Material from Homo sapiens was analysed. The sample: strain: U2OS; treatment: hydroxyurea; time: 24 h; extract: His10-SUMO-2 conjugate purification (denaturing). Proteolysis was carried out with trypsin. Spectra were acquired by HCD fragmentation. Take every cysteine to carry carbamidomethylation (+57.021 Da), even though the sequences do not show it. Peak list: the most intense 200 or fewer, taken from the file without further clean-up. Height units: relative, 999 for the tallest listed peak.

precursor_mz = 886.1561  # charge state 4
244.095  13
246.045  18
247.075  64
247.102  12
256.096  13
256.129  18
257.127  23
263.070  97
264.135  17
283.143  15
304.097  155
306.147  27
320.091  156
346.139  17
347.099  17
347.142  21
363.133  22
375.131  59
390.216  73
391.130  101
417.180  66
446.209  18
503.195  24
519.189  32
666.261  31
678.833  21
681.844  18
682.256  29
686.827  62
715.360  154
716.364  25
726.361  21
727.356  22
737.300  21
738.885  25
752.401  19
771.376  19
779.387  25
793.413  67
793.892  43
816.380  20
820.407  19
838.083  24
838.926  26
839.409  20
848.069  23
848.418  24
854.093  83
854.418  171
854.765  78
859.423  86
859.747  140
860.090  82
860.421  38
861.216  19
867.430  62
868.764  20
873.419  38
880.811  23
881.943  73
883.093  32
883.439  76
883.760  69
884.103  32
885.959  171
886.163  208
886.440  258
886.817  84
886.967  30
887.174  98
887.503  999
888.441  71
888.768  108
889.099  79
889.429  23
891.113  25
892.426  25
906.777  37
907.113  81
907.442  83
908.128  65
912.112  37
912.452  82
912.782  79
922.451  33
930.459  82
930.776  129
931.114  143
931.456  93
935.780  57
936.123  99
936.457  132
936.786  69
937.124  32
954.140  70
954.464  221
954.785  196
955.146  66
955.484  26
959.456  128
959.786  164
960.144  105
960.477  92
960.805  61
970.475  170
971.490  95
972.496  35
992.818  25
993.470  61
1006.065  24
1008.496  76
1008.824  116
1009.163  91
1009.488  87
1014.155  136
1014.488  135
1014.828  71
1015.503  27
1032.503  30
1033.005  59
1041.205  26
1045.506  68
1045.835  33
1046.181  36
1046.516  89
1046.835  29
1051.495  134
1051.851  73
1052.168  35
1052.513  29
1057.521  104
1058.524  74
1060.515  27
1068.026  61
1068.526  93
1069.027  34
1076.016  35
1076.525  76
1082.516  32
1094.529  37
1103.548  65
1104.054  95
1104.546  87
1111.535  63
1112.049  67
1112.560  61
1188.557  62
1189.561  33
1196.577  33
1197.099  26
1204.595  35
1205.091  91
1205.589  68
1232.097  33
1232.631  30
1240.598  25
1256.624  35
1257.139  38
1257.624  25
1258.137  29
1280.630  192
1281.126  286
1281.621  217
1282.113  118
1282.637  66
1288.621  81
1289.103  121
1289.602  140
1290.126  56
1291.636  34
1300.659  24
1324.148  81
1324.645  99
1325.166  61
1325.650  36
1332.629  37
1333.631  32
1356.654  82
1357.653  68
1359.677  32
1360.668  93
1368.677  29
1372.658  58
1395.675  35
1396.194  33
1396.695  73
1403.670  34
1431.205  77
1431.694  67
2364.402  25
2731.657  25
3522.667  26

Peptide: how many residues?
35 residues long.

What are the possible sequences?
DM(+15.99)GAQYAAASPAWAAAQQRSHPAMSPGTPGPTMGR
Conf.: probable
Other contenders: none in contention

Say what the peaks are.
b3-CH4SO at 256.096, internal-ASP at 256.129, internal-GAQ at 257.127, b2 at 263.070, internal-YAA at 306.147, b3 at 320.091, a4 at 363.133, b4 at 391.130, b5 at 519.189, y14(2+) at 678.833, b6 at 682.256, y7 at 715.360, y7 isotope at 716.364, y25(3+) at 854.093, y9 at 873.419, y26(3+) at 883.093, prec(4+) at 886.163, y27(3+) at 906.777, y27(3+) isotope at 907.113, y27(3+) 2nd isotope at 907.442, y28(3+) at 930.459, y29(3+) at 954.140, y10 at 970.475, y30(3+) at 1008.496, y30(3+) isotope at 1008.824, y30(3+) 2nd isotope at 1009.163, y30(3+) 3rd isotope at 1009.488, y20(2+) at 1032.503, y20(2+) isotope at 1033.005, y11 at 1057.521, y11 isotope at 1058.524, y21(2+) at 1068.026, y21(2+) isotope at 1068.526, y21(2+) 2nd isotope at 1069.027, y22-H2O(2+) at 1094.529, y22(2+) at 1103.548, y22(2+) isotope at 1104.054, y22(2+) 2nd isotope at 1104.546, y12 at 1188.557, y12 isotope at 1189.561, y23(2+) at 1196.577, y24(2+) at 1232.097, y25(2+) at 1280.630, y25(2+) isotope at 1281.126, y25(2+) 2nd isotope at 1281.621, y25(2+) 3rd isotope at 1282.113, y26(2+) at 1324.148, y26(2+) isotope at 1324.645, y14 at 1356.654, y14 isotope at 1357.653, y27(2+) at 1359.677

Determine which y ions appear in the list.
y7, y9, y10, y11, y12, y14, y20, y21, y22, y23, y24, y25, y26, y27, y28, y29 and y30.

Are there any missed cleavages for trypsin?
The chain stayed uncut after R19, which makes 1.

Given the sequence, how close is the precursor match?
The error is -3.7 ppm relative to the theoretical m/z of 886.1594.

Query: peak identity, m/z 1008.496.
The identity of the m/z 1008.496 peak is y30(3+): the last 30 residues (YAAASPAWAAAQQRSHPAMSPGTPGPTMGR), charge 3+.